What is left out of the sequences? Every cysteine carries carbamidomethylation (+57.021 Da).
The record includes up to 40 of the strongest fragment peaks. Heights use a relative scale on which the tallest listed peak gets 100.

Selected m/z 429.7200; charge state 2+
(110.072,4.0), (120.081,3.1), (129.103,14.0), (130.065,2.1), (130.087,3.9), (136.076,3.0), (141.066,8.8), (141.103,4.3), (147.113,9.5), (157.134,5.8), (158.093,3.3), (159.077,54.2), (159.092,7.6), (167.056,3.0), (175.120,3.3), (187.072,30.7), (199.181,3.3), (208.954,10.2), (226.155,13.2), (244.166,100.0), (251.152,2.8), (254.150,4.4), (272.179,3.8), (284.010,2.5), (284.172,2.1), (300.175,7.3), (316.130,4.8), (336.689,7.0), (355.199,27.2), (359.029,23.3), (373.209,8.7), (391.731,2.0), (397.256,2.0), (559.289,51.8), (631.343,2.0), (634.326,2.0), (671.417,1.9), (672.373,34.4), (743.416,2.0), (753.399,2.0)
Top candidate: N[+0.9840]ALWEPK
Probability: 90%
Modified residues: deamidation on N1 | Calculated mass: 857.4283 Da | Precursor error: -3.3 ppm | Share of listed intensity explained: 77% | Bond coverage: 6 of 6 | Precursor neutral mass: 857.425 Da | Stretches of unproven order: none
Fragment annotation:
- 147.113: y1
- 244.166: y2
- 373.209: y3
- 559.289: y4
- 672.373: y5
- 336.689: y5^2
- 743.416: y6
- 187.072: b2
- 129.103: y1-H2O
- 130.087: y1-NH3
- 226.155: y2-H2O
- 355.199: y3-H2O
- 159.077: a2
- 316.130: internal-WE
- 159.092: imm W

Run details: The biological material was derived from Homo sapiens. The peptides come from proteins digested with trypsin. Fragment ions were generated by HCD.